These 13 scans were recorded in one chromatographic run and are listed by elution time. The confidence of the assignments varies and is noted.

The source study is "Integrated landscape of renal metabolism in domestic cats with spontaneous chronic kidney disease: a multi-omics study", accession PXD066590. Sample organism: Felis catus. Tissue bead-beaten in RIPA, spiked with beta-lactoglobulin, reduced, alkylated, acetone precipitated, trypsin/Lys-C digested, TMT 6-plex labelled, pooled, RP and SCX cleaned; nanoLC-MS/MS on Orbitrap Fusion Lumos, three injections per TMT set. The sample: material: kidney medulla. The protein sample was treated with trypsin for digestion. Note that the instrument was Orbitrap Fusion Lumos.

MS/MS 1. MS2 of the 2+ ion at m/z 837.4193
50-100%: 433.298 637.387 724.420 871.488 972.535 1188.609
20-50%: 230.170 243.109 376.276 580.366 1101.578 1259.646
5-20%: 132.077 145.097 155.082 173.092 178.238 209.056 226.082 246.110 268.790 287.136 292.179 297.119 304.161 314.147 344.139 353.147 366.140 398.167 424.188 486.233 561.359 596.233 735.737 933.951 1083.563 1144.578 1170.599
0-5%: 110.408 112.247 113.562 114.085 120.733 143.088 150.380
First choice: TANQASETFSGFGK(+229.16)
How sure: confident
Precursor mass error: -1.1 ppm | Explained intensity: 81% | Backbone bonds with an ion: 12 of 13 | Protein: Adipogenesis regulatory factor (ADIRF, A0ABI7WPW1) | Location: 57-70 | Neutral mass: 1672.824 Da
Matched peaks:
145.097	a2
155.082	b2-H2O
173.092	b2
230.170	intact tag
243.109	int NQ
287.136	b3
314.147	int ANQ
376.276	y1
398.167	b4-NH3
433.298	y2
486.233	b5
580.366	y3
637.387	y4
724.420	y5
871.488	y6
972.535	y7
1083.563	y8-H2O
1101.578	y8
1170.599	y9-H2O
1188.609	y9
1259.646	y10

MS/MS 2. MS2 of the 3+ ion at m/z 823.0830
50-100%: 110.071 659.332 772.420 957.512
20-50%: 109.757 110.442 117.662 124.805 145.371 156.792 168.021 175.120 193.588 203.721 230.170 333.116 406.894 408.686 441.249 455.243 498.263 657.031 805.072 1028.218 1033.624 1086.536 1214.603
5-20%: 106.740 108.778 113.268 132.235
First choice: (+229.16)-ENWLHSQQQEAEQQAALAR at M+1
How sure: fairly confident
Explained intensity: 46% | Backbone bonds with an ion: 7 of 18 | Protein: Calponin-homology (CH) domain-containing protein (SMTN, A0ABI7ZSC8) | Location: 63-81 | Neutral mass: 2466.227 Da (M+1 peak)
Matched peaks:
110.071	Imm-H
175.120	y1
230.170	intact tag
455.243	b5^2+
659.332	b3
772.420	b4
957.512	y9
1086.536	y10
1214.603	y11

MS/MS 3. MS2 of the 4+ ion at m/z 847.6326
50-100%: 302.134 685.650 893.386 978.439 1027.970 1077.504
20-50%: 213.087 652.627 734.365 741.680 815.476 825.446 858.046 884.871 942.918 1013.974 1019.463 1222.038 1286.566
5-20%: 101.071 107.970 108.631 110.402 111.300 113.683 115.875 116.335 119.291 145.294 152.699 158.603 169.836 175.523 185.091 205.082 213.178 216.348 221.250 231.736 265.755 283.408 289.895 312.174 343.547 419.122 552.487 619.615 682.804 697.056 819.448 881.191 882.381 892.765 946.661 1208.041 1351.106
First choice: (+229.16)-SWGYHNC(+57.02)NHREDVAVVC(+57.02)EEQQSGLPDA at M+1
How sure: fairly confident
Explained intensity: 57% | Backbone bonds with an ion: 9 of 26 | Protein: SRCR domain-containing protein (PRSS12, A0ABI7X105) | Location: 484-510 | Neutral mass: 3386.501 Da (M+1 peak)
Matched peaks:
101.071	Imm-Q
185.091	int PD-CO
205.082	y2
213.087	int PD
302.134	y3
419.122	int C(+57.02)EE
652.627	b14^3+
685.650	b15^3+
858.046	b19^3+
884.871	b12-NH3^2+
893.386	b12^2+
942.918	b13^2+
978.439	b14^2+
1019.463	b15-NH3^2+
1027.970	b15^2+
1077.504	b16^2+
1222.038	b18^2+
1286.566	b19^2+

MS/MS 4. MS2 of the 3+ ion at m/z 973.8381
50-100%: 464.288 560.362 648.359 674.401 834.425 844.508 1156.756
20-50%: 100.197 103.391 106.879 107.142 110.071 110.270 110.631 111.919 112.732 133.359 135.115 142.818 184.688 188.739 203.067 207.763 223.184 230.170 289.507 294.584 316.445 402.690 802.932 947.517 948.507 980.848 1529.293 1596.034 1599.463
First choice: (+229.16)-MSTVEGIC(+57.02)TSGSQAIGHQGINPSK(+229.16) at M+2
How sure: fairly confident
Explained intensity: 35% | Backbone bonds with an ion: 6 of 23 | Protein: Complement C5 (C5, A0ABI7X0N2) | Location: 860-883 | Neutral mass: 2918.492 Da (M+2 peak)
Matched peaks:
110.071	Imm-H
230.170	intact tag
560.362	y3
648.359	b4
674.401	y4
802.932	y14-H2O^2+
834.425	b6
844.508	y6
947.517	b7

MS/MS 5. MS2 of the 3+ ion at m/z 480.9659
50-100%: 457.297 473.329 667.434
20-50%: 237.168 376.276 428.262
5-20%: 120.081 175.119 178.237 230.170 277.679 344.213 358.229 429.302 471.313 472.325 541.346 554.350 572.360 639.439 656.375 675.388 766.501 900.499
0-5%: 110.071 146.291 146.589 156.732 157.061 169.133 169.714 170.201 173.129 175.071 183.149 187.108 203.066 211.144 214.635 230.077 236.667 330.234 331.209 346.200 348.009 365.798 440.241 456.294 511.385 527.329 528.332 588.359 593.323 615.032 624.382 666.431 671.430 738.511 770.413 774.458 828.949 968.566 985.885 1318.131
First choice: (+229.16)-NIPLVSDPK(+229.16)
How sure: confident
Precursor mass error: +0.4 ppm | Explained intensity: 67% | Backbone bonds with an ion: 8 of 8 | Protein: Peroxiredoxin-1 (PRDX1, A0ABI8A017) | Location: 116-124 | Neutral mass: 1439.876 Da
Matched peaks:
175.071	int SD-CO
183.149	int IP-CO
187.108	int VS
203.066	int SD
211.144	int IP
230.170	intact tag
237.168	y2^2+
344.213	b1
376.276	y1
429.302	a2
457.297	b2
473.329	y2
554.350	b3
588.359	y3
639.439	a4
667.434	b4
675.388	y4
738.511	a5
766.501	b5
774.458	y5
968.566	b7

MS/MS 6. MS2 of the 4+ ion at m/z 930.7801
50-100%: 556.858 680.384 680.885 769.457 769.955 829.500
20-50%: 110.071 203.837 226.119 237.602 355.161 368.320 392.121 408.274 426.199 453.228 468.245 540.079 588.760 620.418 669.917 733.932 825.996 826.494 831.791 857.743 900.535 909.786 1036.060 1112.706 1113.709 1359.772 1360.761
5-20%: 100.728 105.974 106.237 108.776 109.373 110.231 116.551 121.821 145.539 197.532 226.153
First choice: (+229.16)-K(+229.16)VESPLPQEAIPLQEELPPHQAPVEQK(+229.16) at M+1
How sure: fairly confident
Explained intensity: 67% | Backbone bonds with an ion: 9 of 26 | Protein: Extracellular matrix protein 1 (ECM1, A0ABI7ZTE5) | Location: 72-98 | Neutral mass: 3719.091 Da (M+1 peak)
Matched peaks:
110.071	Imm-H
226.119	int PQ
355.161	int PQE
408.274	b3^2+
426.199	int PQEA
468.245	int LPQE
556.858	b6^2+
680.384	y10^2+
680.885	y10^2+ isotope
733.932	b9^2+
769.457	b10^2+
769.955	b10^2+ isotope
825.996	b11^2+
826.494	b11^2+ isotope
829.500	y5
900.535	y6
1112.706	b6
1113.709	b6 isotope
1359.772	y10
1360.761	y22^2+

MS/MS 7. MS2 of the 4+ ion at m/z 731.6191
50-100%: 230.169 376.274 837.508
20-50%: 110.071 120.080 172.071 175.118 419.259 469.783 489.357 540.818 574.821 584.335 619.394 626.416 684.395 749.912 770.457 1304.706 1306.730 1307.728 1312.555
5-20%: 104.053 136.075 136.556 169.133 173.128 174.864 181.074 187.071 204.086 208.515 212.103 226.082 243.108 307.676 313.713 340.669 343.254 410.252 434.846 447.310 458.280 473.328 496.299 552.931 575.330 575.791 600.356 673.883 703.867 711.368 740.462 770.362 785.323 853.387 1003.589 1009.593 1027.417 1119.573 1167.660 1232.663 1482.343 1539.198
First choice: NGANEGFHEAVGEIMSLSAATPNHLK(+229.16)
How sure: confident
Precursor mass error: -0.8 ppm | Explained intensity: 56% | Backbone bonds with an ion: 15 of 25 | Neutral mass: 2922.447 Da
Matched peaks:
104.053	Imm-M
110.071	Imm-H
120.080	Imm-F
172.071	b2
187.071	int EG
212.103	int PN
226.082	b3-NH3
230.169	intact tag
243.108	b3
313.713	y3^2+
376.274	y1
419.259	y5^2+
469.783	y6^2+
489.357	y2
496.299	y7-H2O^2+
540.818	y8^2+
575.330	y9-H2O^2+
584.335	y9^2+
626.416	y3
684.395	y11^2+
740.462	y4
749.912	y12^2+
837.508	y5
1009.593	y7
1027.417	b10
1167.660	y9
1312.555	b13

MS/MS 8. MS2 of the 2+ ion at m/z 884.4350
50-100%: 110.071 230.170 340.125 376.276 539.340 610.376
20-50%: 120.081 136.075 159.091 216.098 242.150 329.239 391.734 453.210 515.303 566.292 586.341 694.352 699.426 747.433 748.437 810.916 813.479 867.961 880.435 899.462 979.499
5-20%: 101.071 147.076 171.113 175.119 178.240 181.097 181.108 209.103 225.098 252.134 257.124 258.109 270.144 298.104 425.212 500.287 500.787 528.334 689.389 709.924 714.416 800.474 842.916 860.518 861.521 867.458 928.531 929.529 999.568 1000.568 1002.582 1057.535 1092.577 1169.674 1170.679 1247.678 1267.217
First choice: SHDILQWVLQADSQQ
How sure: confident
Precursor mass error: -1.9 ppm | Explained intensity: 29% | Backbone bonds with an ion: 9 of 14 | Protein: Leucine rich repeat containing 59 (LRRC59, A0ABI8ADK7) | Location: 292-306 | Neutral mass: 1766.855 Da
Matched peaks:
101.071	Imm-Q
110.071	Imm-H
147.076	y1
159.091	Imm-W
225.098	b2
257.124	y2-H2O
258.109	y2-NH3
340.125	b3
425.212	a4
453.210	b4
566.292	b5
694.352	b6
880.435	b7
979.499	b8
1092.577	b9

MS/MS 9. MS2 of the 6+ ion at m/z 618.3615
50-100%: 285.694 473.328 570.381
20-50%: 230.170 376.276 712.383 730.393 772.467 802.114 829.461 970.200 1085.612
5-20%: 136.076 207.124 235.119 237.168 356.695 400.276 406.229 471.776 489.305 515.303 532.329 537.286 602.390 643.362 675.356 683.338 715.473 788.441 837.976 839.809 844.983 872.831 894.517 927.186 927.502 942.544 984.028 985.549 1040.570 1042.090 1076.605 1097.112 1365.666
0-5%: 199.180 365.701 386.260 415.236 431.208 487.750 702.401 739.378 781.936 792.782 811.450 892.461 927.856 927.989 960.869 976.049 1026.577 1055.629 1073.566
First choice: (+229.16)-AVDQSVLLMK(+229.16)PEAELSPHLVYELLPPK(+229.16) at M+1
How sure: confident
Explained intensity: 79% | Backbone bonds with an ion: 19 of 26 | Protein: Pregnancy zone protein-like (PZP, A0ABI7YCX2) | Location: 597-623 | Neutral mass: 3704.125 Da (M+1 peak)
Matched peaks:
136.076	Imm-Y
207.124	int PH-CO
230.170	intact tag
235.119	int PH
237.168	y2^2+
285.694	y3^2+
376.276	y1
400.276	b2
473.328	y2
489.305	int MK(+229.16)
515.303	b3
570.381	y3
602.390	int LMK(+229.16)
643.362	b4
702.401	a5
712.383	b5-H2O
715.473	int LLMK(+229.16)
730.393	b5
739.378	int PHLVYE
772.467	b10^2+
802.114	b18^3+
811.450	b6-H2O
829.461	b6
839.809	b19^3+
872.831	b20^3+
927.186	b21^3+
942.544	b7
970.200	b22^3+
985.549	b14^2+
1042.090	b15^2+
1055.629	b8
1076.605	b16-H2O^2+
1085.612	b16^2+

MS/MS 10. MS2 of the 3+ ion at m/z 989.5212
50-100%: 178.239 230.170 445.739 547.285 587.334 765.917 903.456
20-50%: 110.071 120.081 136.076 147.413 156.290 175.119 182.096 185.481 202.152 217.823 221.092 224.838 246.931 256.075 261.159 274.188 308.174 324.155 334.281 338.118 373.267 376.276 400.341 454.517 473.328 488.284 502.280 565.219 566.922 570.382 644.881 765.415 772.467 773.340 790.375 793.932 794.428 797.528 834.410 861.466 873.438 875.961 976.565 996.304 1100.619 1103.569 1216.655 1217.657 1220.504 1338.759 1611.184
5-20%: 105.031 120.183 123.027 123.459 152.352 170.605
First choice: (+229.16)-RNDFQLIGIQ(+0.98)DGYLSLLQDSGEVR
How sure: tentative
Other possibilities: (+229.16)-RNDFQLIGIQDGYLSLLQDSGEVR at M+1 - doubtful
Deamidation and a 13C precursor both add about 1 Da.
Protein: Eukaryotic translation initiation factor 5A (EIF5A, A0ABI7XWN2) | Location: 134-157 | Neutral mass: 2965.542 Da
Matched peaks (top candidate):
120.081	Imm-F
136.076	Imm-Y
175.119	y1
230.170	intact tag
274.188	y2
308.174	b3^2+
445.739	b5^2+
502.280	b6^2+
547.285	y5
587.334	b8^2+
765.917	b11^2+
773.340	y7-NH3
790.375	y7
794.428	b12^2+
873.438	b5-NH3
875.961	b13^2+
903.456	y8
1103.569	y10
1216.655	y11
1217.657	y11 isotope

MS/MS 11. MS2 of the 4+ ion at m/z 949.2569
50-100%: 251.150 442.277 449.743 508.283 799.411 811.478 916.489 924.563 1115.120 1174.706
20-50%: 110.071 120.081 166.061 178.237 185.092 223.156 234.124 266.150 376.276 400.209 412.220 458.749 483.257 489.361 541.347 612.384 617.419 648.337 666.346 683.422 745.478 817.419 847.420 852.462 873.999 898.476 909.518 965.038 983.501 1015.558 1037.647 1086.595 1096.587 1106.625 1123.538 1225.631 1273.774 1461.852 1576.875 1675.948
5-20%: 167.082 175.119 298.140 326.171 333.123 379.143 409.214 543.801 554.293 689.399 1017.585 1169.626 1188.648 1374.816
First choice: LHPAPEATVVATC(+57.02)AFPSVQAAVDSTVHILQAAVPVAR
How sure: confident
Precursor mass error: -0.0 ppm | Explained intensity: 77% | Backbone bonds with an ion: 23 of 36 | Protein: D-lactate dehydrogenase (cytochrome) (LDHD, A0ABI7W2B1) | Location: 375-411 | Neutral mass: 3792.998 Da
Matched peaks:
110.071	Imm-H
120.081	Imm-F
167.082	int PS-H2O
175.119	y1
185.092	int PS
223.156	a2
251.150	b2
266.150	int PAP
298.140	int APE
333.123	int ATC(+57.02)
379.143	int C(+57.02)AF
400.209	b8-H2O^2+
409.214	b8^2+
412.220	int PSVQ
442.277	y4
449.743	b9-H2O^2+
458.749	b9^2+
483.257	int PSVQA
508.283	b10^2+
541.347	y5
543.801	b11^2+
554.293	int PSVQAA
612.384	y6
683.422	y7
799.411	b8-H2O
811.478	y8
817.419	b8
873.999	y17^2+
898.476	b9-H2O
909.518	y18^2+
916.489	b9
924.563	y9
965.038	y19-NH3^2+
1015.558	b10
1037.647	y10
1086.595	b11
1115.120	y22^2+
1169.626	b12-H2O
1174.706	y11
1188.648	y23^2+
1273.774	y12
1374.816	y13
1461.852	y14
1576.875	y15
1675.948	y16

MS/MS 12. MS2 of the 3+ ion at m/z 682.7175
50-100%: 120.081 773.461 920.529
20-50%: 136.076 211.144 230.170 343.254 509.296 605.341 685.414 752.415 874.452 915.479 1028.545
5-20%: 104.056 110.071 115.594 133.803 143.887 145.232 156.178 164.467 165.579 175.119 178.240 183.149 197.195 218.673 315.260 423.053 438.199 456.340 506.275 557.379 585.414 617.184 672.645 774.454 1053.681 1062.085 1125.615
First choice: (+229.16)-IITTDFPLYFVIMSR at M+1
How sure: confident
Explained intensity: 65% | Backbone bonds with an ion: 11 of 14 | Protein: Ankyrin 1 (ANK1, A0ABI8A0S6) | Location: 1094-1108 | Neutral mass: 2045.131 Da (M+1 peak)
Matched peaks:
120.081	Imm-F
136.076	Imm-Y
175.119	y1
183.149	int PL-CO
211.144	int PL
230.170	intact tag
315.260	a1
343.254	b1
456.340	b2
506.275	y4
557.379	b3
605.341	y5
752.415	y6
773.461	b5
915.479	y7
920.529	b6
1028.545	y8
1125.615	y9

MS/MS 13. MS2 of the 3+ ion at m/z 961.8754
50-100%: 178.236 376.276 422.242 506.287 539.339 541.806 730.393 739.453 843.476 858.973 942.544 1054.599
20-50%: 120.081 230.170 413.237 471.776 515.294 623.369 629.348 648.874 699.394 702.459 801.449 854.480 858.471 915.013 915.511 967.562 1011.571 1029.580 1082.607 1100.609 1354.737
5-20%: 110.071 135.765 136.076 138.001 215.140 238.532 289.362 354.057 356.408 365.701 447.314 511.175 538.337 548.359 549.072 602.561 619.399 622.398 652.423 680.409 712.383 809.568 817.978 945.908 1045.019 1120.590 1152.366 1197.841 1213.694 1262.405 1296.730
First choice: (+229.16)-AQAETIVSALTTLSNVSLDSIYK(+229.16) at M+1
How sure: confident
Explained intensity: 47% | Backbone bonds with an ion: 15 of 22 | Protein: Coiled-coil domain containing 90B (CCDC90B, A0ABI7ZD83) | Location: 78-100 | Neutral mass: 2882.604 Da (M+1 peak)
Matched peaks:
136.076	Imm-Y
215.140	int TI
230.170	intact tag
376.276	y1
539.339	y2
629.348	b4
652.423	y3
712.383	b5-H2O
730.393	b5
739.453	y4
843.476	b6
854.480	y5
942.544	b7
967.562	y6
1011.571	b8-H2O
1029.580	b8
1054.599	y7
1082.607	b9-H2O
1100.609	b9
1213.694	b10
1296.730	b11-H2O
1354.737	y10